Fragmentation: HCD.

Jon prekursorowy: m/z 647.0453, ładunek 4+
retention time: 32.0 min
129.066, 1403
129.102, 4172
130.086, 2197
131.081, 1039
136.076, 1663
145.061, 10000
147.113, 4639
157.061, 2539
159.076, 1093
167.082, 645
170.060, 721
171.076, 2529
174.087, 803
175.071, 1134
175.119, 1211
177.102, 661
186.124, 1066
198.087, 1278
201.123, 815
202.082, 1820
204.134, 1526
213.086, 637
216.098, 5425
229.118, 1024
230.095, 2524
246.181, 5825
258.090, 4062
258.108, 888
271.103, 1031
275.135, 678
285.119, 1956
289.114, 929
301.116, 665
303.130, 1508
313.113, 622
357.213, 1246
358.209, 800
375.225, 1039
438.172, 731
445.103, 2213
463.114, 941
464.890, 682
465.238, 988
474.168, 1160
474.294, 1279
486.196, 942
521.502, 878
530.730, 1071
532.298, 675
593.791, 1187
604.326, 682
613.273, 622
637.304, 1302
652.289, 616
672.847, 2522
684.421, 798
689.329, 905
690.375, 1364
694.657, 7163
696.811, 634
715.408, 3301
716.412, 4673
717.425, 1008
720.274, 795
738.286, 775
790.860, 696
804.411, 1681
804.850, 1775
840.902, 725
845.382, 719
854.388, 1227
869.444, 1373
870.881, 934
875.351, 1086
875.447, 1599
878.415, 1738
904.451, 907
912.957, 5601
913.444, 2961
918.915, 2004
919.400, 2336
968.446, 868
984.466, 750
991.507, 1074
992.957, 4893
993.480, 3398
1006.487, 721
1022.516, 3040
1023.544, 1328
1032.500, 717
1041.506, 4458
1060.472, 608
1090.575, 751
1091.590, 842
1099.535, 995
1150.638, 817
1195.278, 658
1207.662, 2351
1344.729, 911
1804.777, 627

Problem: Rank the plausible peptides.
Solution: SGASSNPC(cam)SETYHGKFANSEVEVK
Match probability: 99%
Close rivals: -

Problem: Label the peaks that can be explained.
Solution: 129.102 y1-H2O; 130.086 y1-NH3; 136.076 Imm-Y; 145.061 b2; 147.113 y1; 198.087 b3-H2O; 216.098 b3; 246.181 y2; 271.103 int(SSN-H2O); 275.135 a4; 285.119 b4-H2O; 289.114 int(SSN); 303.130 b4; 357.213 y3-H2O; 375.225 y3; 474.168 int(PC(cam)SE); 474.294 y4; 486.196 b6-H2O; 604.326 y11 2+; 672.847 y12 2+; 690.375 y6; 694.657 y18 3+; 804.411 y7; 875.447 y8; 992.957 y17 2+; 1022.516 y9

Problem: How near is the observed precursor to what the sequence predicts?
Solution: Theoretical m/z 647.0448; mass error +0.8 ppm.